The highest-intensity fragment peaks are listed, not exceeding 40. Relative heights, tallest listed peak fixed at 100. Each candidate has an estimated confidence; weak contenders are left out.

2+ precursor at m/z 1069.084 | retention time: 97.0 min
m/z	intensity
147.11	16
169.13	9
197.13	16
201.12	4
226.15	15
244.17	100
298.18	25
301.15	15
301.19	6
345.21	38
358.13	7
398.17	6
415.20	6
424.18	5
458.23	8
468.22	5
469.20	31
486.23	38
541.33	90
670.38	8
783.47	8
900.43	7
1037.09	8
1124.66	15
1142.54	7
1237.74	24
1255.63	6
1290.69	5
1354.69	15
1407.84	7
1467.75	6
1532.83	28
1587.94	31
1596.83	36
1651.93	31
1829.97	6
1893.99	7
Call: KGDNAPM[Oxidation]AVIELVLEPVTPK [almost certain, 99%]
Modifications: oxidation on M7 | Elemental formula: C95H161N23O30S | Intensity explained: 95% | Cleavages seen: 14 of 19 | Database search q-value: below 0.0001 | Precursor neutral mass: 2136.153 Da
Matched peaks: y1 at 147.11, internal-PV-CO at 169.13, internal-PV at 197.13, internal-VT at 201.12, y2-H2O at 226.15, y2 at 244.17, internal-PVT at 298.18, b3 at 301.15, y3 at 345.21, internal-GDNA at 358.13, b4-NH3 at 398.17, b4 at 415.20, a5 at 458.23, b5-H2O at 468.22, b5-NH3 at 469.20, b5 at 486.23, y5 at 541.33, y6 at 670.38, y7 at 783.47, b9 at 900.43, y10 at 1124.66, b11 at 1142.54, y11 at 1237.74, b12 at 1255.63, b13 at 1354.69, y13 at 1407.84, b15-CH4SO at 1532.83, y15-CH4SO at 1587.94, b15 at 1596.83, y15 at 1651.93, b18 at 1893.99

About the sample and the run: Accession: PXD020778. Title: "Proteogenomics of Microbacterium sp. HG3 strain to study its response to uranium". Species sampled: Microbacterium sp. Sample details: strain: HG3. Protease used: trypsin. The mass spectrometer used for acquisition was Q Exactive HF.